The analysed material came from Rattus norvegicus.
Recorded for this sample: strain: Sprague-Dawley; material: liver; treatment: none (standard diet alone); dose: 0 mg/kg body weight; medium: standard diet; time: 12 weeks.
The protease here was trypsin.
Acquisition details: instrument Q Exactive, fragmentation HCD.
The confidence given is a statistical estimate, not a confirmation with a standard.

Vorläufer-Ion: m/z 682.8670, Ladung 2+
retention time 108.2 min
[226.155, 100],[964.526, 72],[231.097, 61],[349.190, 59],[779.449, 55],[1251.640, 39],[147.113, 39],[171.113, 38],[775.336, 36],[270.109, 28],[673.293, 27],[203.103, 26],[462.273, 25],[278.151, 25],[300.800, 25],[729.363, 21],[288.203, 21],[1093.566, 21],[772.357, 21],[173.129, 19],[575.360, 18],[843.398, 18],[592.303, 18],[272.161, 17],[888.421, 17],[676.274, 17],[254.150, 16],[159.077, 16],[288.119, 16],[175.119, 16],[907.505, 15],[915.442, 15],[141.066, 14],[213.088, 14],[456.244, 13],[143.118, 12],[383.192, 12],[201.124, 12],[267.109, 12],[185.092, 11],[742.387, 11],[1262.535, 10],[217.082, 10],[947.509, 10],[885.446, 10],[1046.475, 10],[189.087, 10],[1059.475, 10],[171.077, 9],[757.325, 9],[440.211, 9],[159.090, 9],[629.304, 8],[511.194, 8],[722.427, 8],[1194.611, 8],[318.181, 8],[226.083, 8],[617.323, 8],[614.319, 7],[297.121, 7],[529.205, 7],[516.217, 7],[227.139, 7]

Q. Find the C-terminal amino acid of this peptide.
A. K (lysine).

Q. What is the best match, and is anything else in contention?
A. IGTEGQGFLIAMK, probability 0.99

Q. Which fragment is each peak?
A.
143.118	a2
147.113	y1
171.113	b2
203.103	int(TE-CO)
213.088	int(TE-H2O)
231.097	int(TE)
254.150	b3-H2O
270.109	int(GTE-H2O)
272.161	b3
278.151	y2
288.119	int(GTE)
318.181	int(GFL)
349.190	y3
383.192	b4-H2O
440.211	b5-H2O
462.273	y4
575.360	y5
617.323	y12-H2O++
722.427	y6
772.357	b8-H2O
779.449	y7
885.446	b9-H2O
907.505	y8
947.509	y9-NH3
964.526	y9
1093.566	y10
1194.611	y11
1251.640	y12
Another precursor seems to contribute: GTHYGLLANSSSIYSEMWHTQSTR (4+, m/z 682.32): b2 159.077, y1 175.119, b5 516.217, y5 592.303, b6 629.304, y6 729.363, b7 742.387, y7 915.442